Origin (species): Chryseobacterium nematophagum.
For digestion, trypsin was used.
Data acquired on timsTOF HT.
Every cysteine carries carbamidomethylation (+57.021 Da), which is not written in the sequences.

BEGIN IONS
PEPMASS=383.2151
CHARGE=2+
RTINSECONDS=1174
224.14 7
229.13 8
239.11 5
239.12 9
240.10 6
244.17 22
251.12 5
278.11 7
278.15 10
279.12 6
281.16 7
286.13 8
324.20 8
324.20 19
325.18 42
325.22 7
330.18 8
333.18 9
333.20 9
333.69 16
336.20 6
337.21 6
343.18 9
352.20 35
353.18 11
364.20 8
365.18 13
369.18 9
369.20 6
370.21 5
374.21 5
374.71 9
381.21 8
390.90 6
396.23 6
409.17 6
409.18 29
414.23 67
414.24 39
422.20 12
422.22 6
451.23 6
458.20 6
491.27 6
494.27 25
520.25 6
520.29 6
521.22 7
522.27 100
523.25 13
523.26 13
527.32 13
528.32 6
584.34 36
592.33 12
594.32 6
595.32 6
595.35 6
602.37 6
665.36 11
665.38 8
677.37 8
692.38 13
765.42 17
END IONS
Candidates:
  VHGDLPK [60%]
Annotated peaks:
244.17: y2
333.69: y6 2+
409.18: b4
522.27: b5
494.27: a5
374.21: prec-H2O 2+
374.71: prec-NH3 2+